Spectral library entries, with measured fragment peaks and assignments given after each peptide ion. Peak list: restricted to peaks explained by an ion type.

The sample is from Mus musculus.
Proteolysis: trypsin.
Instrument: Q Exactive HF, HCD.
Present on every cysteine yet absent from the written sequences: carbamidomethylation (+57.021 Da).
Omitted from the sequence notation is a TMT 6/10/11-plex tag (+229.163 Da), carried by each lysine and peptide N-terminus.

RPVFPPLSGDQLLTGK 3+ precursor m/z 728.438
  120.081   14 [imm. F]
  197.128   12 [internal-PV]
  230.170   81 [cleaved tag]
  244.093   9 [internal-DQ]
  376.275   27 [y1+]
  386.271   22 [b1+]
  413.761   25 [b5++]
  433.297   75 [y2+]
  462.287   25 [b6++]
  534.345   100 [y3+]
  565.367   14 [b3-NH3+]
  567.276   15 [internal-PPLSGD]
  582.392   12 [b3+]
  647.429   64 [y4+]
  648.369   30 [b10++]
  648.870   31 [b10++ isotope]
  712.434   29 [b4-NH3+]
  760.513   12 [y5+]
  1295.728   24 [b10+]
  1296.734   34 [b10+ isotope]
Match probability: 99%